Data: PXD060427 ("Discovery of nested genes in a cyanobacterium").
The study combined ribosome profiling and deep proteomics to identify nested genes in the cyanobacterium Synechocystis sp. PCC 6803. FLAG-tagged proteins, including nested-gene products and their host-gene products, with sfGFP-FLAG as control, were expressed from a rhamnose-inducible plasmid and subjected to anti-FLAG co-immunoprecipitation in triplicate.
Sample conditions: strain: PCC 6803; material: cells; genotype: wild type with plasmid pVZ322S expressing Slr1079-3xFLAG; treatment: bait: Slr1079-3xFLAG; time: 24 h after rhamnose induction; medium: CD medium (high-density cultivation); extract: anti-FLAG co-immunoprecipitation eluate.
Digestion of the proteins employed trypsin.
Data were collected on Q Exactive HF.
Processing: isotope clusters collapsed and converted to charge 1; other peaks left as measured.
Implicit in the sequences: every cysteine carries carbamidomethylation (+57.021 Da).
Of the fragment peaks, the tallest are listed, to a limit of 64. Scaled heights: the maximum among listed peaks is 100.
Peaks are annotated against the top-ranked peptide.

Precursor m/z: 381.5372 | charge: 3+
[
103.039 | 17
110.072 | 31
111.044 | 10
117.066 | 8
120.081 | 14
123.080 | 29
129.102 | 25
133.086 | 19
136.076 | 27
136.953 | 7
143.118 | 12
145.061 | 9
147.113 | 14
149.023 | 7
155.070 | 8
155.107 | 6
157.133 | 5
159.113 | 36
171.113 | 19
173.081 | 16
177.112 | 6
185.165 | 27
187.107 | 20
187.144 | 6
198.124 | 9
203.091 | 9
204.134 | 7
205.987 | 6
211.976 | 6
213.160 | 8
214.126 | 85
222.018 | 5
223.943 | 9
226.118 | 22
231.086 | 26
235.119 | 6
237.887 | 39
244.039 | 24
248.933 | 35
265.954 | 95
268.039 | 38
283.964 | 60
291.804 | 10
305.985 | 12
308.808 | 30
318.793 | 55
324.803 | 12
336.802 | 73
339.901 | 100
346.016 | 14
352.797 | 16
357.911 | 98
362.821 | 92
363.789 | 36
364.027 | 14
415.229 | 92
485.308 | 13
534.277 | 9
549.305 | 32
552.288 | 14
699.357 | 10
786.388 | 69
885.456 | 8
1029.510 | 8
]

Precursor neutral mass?
Evaluating 3 × (m/z − 1.00728) gives 1141.590 Da.

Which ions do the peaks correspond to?
110.07,H immonium
120.08,F immonium
129.10,y1-H2O
143.12,a2
147.11,y1
171.11,b2
187.11,y2-NH3
204.13,y2
415.23,y4
552.29,y5
699.36,y6
786.39,y7
885.46,y8
1029.51,y10

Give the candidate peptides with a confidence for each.
LGSVSFHPNGK - 0.99

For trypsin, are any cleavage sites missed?
No site was missed.